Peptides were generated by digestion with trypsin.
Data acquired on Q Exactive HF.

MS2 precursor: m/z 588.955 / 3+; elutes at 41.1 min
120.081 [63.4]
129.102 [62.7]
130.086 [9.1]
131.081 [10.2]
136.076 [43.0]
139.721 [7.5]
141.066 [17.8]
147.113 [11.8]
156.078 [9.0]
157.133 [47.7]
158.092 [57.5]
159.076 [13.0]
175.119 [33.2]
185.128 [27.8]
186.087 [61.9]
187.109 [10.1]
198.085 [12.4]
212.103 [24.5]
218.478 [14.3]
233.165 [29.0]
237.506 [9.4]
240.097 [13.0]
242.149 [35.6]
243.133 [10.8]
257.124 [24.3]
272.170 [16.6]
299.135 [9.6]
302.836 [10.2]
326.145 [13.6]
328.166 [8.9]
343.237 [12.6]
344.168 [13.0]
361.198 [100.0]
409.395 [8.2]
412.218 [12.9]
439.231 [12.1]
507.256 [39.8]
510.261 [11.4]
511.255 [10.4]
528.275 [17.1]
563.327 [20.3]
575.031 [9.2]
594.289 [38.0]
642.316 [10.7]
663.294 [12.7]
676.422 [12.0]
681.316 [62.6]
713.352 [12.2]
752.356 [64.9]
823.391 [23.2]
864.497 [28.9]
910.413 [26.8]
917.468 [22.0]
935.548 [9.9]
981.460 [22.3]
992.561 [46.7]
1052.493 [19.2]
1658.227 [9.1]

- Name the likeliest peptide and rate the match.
  1) NAASLANAAASAASSGSSTR | 99%

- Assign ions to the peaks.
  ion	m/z
internal AS-CO	131.081
internal AS-H2O	141.066
internal LA-CO	157.133
a2	158.092
internal AS	159.076
y1	175.119
internal LA	185.128
b2	186.087
b3-NH3	240.097
b3	257.124
b4-H2O	326.145
b5-H2O	439.231
y5	507.256
b6-H2O	510.261
b6-NH3	511.255
b6	528.275
y6	594.289
b7	642.316
y7-H2O	663.294
y7	681.316
b8	713.352
y8	752.356
y9	823.391
y10	910.413
y11	981.460
y12	1052.493

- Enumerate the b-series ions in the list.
  b2, b3, b6, b7 and b8.

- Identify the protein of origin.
  Neutral protease 2 homolog AFUA_4G13750 (AFUA_4G13750, Q4WQR6, Aspergillus fumigatus), residues 192 to 211.

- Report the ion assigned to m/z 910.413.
  What appears at m/z 910.413 is y10, namely the last 10 residues (SAASSGSSTR), charge 1+.